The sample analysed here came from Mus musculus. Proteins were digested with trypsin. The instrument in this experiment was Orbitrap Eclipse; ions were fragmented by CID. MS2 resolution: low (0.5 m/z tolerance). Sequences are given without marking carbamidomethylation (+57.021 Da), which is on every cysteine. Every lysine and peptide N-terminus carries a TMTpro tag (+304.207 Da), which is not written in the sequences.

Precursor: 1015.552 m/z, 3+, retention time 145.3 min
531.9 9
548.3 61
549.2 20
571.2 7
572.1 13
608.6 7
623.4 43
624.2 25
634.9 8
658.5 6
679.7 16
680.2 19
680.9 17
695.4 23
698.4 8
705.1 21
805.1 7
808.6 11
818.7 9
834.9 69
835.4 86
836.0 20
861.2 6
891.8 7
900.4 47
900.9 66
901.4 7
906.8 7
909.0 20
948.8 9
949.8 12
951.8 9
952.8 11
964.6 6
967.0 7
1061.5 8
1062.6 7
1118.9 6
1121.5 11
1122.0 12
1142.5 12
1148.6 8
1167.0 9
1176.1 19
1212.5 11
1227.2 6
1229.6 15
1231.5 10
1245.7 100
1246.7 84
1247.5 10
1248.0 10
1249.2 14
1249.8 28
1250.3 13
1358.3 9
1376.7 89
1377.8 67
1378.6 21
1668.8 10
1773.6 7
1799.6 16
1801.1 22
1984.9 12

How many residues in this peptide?
The peptide has 22 residues.

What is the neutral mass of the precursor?
Mass (neutral) 3043.634 Da, computed as (m/z − 1.00728) × 3.

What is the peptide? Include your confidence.
1. GFSGTFQLSFPYYPSPGVLFPK [high]

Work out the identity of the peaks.
- y2+, 548.3
- y3+, 695.4
- y4+, 808.6
- y6+, 964.6
- y7+, 1061.5
- y8+, 1148.6
- y9+, 1245.7
- y9++, 623.4
- y10++, 705.1
- y12+, 1668.8
- y12++, 835.4
- y13++, 909.0
- b8+, 1142.5
- b9+, 1229.6
- b10+, 1376.7
- b12++, 818.7
- b13++, 900.9
- b14++, 948.8
- b18++, 1118.9
- b19++, 1176.1
- b20++, 1249.2
- y2+ M+1, 549.2
- y9+ M+1, 1246.7
- b10+ M+1, 1377.8

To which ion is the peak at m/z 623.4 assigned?
That peak, m/z 623.4, is y9++: the last 9 residues (PSPGVLFPK), charge 2+.

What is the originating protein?
Heterochromatin protein 1-binding protein 3 (Hp1bp3, Q3TEA8), residues 404 to 425.

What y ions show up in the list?
y2, y3, y4, y6, y7, y8, y9, y10, y12 and y13.